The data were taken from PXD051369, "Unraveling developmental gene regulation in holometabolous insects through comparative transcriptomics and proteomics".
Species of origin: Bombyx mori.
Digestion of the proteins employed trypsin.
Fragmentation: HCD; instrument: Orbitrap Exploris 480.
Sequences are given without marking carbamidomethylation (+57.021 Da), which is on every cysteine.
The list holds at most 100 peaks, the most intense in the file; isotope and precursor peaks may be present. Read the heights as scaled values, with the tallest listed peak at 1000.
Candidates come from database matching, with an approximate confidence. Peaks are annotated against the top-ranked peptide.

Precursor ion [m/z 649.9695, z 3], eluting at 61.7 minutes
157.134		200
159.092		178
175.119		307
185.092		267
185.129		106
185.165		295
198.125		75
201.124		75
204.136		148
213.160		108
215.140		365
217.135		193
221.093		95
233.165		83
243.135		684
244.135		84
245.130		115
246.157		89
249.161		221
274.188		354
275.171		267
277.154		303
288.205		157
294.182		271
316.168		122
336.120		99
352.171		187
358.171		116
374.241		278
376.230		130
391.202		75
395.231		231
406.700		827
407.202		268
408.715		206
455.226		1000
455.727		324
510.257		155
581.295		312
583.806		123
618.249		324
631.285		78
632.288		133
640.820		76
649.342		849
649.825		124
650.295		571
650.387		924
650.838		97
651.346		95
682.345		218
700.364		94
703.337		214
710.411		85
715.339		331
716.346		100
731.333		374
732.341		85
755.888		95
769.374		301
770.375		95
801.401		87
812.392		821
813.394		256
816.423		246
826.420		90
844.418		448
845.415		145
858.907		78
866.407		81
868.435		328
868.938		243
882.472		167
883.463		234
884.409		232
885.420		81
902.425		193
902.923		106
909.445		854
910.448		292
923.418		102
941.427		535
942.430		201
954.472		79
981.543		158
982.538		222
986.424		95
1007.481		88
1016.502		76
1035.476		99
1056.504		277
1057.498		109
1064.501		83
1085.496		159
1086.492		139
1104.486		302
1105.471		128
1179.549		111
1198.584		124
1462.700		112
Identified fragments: y9 941.427, b8 844.418, b7 731.333, b6 618.249, y5 581.295, y2-NH3 277.154, y10 1104.486, y7 769.374, y2 294.182, a8 816.423, y8 884.409, y3 395.231, y6 682.345, a7 703.337, y9 M+1 942.430, y16(2+) 902.425, y4 510.257, b8 M+1 845.415, y16(2+) M+1 902.923, y9-H2O 923.418, internal YGD 336.120, y7 M+1 770.375, b9 1007.481, y14(2+) 801.401, b7 M+1 732.341, b10 1064.501, y8 M+1 885.420, y15(2+) 858.907
Proposed peptide: GSSDDRIIYGDSTADTFK, confident
Modifications: none; Calculated mass: 1946.8858 Da; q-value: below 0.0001